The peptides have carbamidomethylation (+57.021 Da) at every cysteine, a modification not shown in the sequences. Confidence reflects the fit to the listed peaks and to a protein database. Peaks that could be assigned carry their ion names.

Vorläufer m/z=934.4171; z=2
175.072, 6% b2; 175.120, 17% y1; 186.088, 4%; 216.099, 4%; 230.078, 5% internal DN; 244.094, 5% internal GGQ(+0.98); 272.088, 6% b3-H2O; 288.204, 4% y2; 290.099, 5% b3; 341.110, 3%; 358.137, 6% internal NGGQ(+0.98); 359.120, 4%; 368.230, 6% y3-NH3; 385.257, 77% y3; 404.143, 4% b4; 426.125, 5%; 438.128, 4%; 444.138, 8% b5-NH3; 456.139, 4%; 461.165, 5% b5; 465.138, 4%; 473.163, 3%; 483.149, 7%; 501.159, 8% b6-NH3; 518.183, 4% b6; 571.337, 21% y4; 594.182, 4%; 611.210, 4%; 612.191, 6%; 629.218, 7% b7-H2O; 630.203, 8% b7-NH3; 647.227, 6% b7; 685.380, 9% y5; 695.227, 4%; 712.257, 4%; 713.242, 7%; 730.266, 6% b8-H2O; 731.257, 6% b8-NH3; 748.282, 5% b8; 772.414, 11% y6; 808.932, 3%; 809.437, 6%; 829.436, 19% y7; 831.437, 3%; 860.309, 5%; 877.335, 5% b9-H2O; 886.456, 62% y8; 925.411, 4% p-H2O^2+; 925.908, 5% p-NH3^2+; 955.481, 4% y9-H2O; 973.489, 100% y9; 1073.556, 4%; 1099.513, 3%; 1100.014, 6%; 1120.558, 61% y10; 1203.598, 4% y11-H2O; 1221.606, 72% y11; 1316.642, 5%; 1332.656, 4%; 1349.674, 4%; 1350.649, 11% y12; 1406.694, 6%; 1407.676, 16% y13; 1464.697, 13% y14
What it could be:
1. SSDNGGQ(+0.98)TFSGGSNWPLR (confidence 0.99)
Elemental formula: C78H114N24O30; Error: +3.4 ppm; Intensity explained: 84%; Backbone bonds with an ion: 16 of 17; Protein's organism: Homo sapiens; Residues whose order the peaks leave open: none

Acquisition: Organism of origin: Homo sapiens. The fragments were produced by HCD.